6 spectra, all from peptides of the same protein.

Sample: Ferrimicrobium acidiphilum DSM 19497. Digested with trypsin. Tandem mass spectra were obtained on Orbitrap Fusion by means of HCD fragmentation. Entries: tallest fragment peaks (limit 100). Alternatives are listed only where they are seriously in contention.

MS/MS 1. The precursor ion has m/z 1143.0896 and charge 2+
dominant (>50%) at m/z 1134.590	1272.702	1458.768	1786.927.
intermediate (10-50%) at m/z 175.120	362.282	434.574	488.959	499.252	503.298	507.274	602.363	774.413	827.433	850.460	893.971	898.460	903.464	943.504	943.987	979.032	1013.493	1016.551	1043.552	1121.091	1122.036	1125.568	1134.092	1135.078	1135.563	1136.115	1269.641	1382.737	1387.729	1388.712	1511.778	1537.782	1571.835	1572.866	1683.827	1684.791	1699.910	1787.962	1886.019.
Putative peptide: AQEAVSQLADKQLEGDVATGVR
How sure: 99%
Fragment annotation: 175.120 -> y1; 503.298 -> y5; 602.363 -> y6; 774.413 -> y8; 903.464 -> y9; 1016.551 -> y10; 1272.702 -> y12; 1387.729 -> y13; 1458.768 -> y14; 1571.835 -> y15; 1699.910 -> y16; 850.460 -> y16(2+); 1786.927 -> y17; 893.971 -> y17(2+); 1886.019 -> y18; 943.504 -> y18(2+); 979.032 -> y19(2+); 1043.552 -> y20(2+); 499.252 -> b5; 827.433 -> b8; 898.460 -> b9; 1013.493 -> b10; 1269.641 -> b12; 1382.737 -> b13; 1511.778 -> b14; 1683.827 -> b16; 1134.092 -> precursor-H2O(2+); 1134.590 -> precursor-NH3(2+)

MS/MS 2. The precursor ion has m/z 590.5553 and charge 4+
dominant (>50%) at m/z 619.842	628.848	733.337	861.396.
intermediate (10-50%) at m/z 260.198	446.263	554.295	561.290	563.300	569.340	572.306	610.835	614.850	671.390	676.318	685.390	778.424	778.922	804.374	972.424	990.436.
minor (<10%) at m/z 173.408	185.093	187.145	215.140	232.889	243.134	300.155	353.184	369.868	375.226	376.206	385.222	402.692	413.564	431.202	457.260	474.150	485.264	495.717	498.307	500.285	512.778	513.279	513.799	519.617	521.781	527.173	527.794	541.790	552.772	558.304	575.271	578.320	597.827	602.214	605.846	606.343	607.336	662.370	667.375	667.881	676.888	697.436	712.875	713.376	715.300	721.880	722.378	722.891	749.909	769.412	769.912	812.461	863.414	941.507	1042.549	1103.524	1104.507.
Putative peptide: RVEIAKDETTIIEGAGDDADIK
How sure: 99%
Fragment annotation: 260.198 -> y2; 375.226 -> y3; 446.263 -> y4; 561.290 -> y5; 676.318 -> y6; 733.337 -> y7; 804.374 -> y8; 402.692 -> y8(2+); 861.396 -> y9; 431.202 -> y9(2+); 990.436 -> y10; 495.717 -> y10(2+); 1103.524 -> y11; 385.222 -> b3; 498.307 -> b4; 569.340 -> b5; 697.436 -> b6; 812.461 -> b7; 941.507 -> b8; 1042.549 -> b9; 521.781 -> b9(2+); 572.306 -> b10(2+); 628.848 -> b11(2+); 685.390 -> b12(2+); 457.260 -> b12(3+); 749.909 -> b13(2+); 500.285 -> b13(3+); 778.424 -> b14(2+); 972.424 -> y10-H2O; 512.778 -> b9-H2O(2+); 563.300 -> b10-H2O(2+); 619.842 -> b11-H2O(2+); 676.888 -> b12-NH3(2+); 769.412 -> b14-H2O(2+); 769.912 -> b14-NH3(2+); 187.145 -> internal-TI-CO; 215.140 -> internal-TI; 243.134 -> internal-EI; 300.155 -> internal-IEG; 513.279 -> b9-H2O(2+) M+1; 778.922 -> b14(2+) M+1

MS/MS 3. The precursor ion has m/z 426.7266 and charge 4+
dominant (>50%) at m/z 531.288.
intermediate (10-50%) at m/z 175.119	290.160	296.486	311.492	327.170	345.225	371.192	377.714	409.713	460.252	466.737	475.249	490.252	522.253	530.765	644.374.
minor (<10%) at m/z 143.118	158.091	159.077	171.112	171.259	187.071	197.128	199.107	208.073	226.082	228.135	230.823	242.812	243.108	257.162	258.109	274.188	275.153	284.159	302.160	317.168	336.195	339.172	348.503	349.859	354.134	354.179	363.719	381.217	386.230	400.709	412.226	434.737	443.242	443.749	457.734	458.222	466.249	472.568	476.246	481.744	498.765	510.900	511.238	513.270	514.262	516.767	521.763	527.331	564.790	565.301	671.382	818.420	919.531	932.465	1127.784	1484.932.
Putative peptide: RKLESGM(ox)NQLADAVR
How sure: 99%
Fragment annotation: 175.119 -> y1; 274.188 -> y2; 345.225 -> y3; 460.252 -> y4; 531.288 -> y5; 644.374 -> y6; 527.331 -> b4; 671.382 -> b6; 336.195 -> b6(2+); 818.420 -> b7; 409.713 -> b7(2+); 932.465 -> b8; 466.737 -> b8(2+); 311.492 -> b8(3+); 530.765 -> b9(2+); 354.179 -> b9(3+); 158.091 -> y1-NH3; 257.162 -> y2-NH3; 514.262 -> y5-NH3; 377.714 -> y7-H2O(2+); 434.737 -> y8-H2O(2+); 400.709 -> b7-H2O(2+); 457.734 -> b8-H2O(2+); 458.222 -> b8-NH3(2+); 521.763 -> b9-H2O(2+); 522.253 -> b9-NH3(2+); 143.118 -> internal-AV-CO; 159.077 -> internal-AD-CO; 171.112 -> internal-AV; 187.071 -> internal-AD; 243.108 -> internal-NQ; 258.109 -> internal-ADA; 371.192 -> internal-LADA

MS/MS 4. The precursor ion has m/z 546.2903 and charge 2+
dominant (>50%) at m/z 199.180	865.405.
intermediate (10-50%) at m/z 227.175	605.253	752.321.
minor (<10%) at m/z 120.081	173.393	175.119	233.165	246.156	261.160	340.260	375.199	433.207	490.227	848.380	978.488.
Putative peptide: LILFDDEAR
How sure: 99%
Fragment annotation: 175.119 -> y1; 246.156 -> y2; 375.199 -> y3; 490.227 -> y4; 605.253 -> y5; 752.321 -> y6; 865.405 -> y7; 433.207 -> y7(2+); 978.488 -> y8; 227.175 -> b2; 340.260 -> b3; 848.380 -> y7-NH3; 199.180 -> a2; 233.165 -> internal-LF-CO; 261.160 -> internal-LF; 120.081 -> imm(F)

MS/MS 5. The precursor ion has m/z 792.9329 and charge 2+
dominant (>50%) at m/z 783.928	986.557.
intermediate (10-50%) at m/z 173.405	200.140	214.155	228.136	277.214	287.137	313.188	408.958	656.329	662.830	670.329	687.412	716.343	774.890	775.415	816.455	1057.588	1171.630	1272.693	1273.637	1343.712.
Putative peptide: QIATNAGLEGGVVVEK
How sure: 99%
Fragment annotation: 687.412 -> y7; 816.455 -> y8; 986.557 -> y10; 1057.588 -> y11; 1171.630 -> y12; 1272.693 -> y13; 1343.712 -> y14; 313.188 -> b3; 656.329 -> b7; 214.155 -> a2; 783.928 -> precursor-H2O(2+); 287.137 -> internal-ATN

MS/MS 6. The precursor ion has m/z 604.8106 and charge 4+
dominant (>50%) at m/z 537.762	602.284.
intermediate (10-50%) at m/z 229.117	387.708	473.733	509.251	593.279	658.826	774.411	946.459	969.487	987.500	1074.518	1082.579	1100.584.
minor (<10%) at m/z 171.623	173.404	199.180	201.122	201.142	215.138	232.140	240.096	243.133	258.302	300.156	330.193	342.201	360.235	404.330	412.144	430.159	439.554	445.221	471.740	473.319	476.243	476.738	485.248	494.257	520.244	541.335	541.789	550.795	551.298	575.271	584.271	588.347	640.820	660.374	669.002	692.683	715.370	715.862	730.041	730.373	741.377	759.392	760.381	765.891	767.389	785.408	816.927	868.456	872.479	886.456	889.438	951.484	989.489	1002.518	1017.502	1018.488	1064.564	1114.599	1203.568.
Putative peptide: VEIAKDETTIIEGAGDDADIKGR
How sure: 99%
Fragment annotation: 232.140 -> y2; 360.235 -> y3; 473.319 -> y4; 588.347 -> y5; 330.193 -> y6(2+); 774.411 -> y7; 387.708 -> y7(2+); 889.438 -> y8; 445.221 -> y8(2+); 946.459 -> y9; 473.733 -> y9(2+); 1017.502 -> y10; 509.251 -> y10(2+); 1074.518 -> y11; 537.762 -> y11(2+); 1203.568 -> y12; 602.284 -> y12(2+); 658.826 -> y13(2+); 439.554 -> y13(3+); 715.370 -> y14(2+); 765.891 -> y15(2+); 730.041 -> y21(3+); 229.117 -> b2; 342.201 -> b3; 541.335 -> b5; 785.408 -> b7; 886.456 -> b8; 987.500 -> b9; 494.257 -> b9(2+); 1100.584 -> b10; 550.795 -> b10(2+); 593.279 -> y12-H2O(2+); 767.389 -> b7-H2O; 969.487 -> b9-H2O; 485.248 -> b9-H2O(2+); 1082.579 -> b10-H2O; 541.789 -> b10-H2O(2+); 201.122 -> a2; 215.138 -> internal-TI; 243.133 -> internal-EI; 300.156 -> internal-IEG; 551.298 -> b10(2+) M+1; 730.373 -> y21(3+) M+1

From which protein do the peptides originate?
Chaperonin GroEL (groL2, A0A0D8FWT3).

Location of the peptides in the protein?
LILFDDEAR (4-12), RKLESGMNQLADAVR (13-27), RVEIAKDETTIIEGAGDDADIK (320-341), VEIAKDETTIIEGAGDDADIKGR (321-343), AQEAVSQLADKQLEGDVATGVR (420-441), QIATNAGLEGGVVVEK (453-468).

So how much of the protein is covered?
86 of 541 residues covered (16%).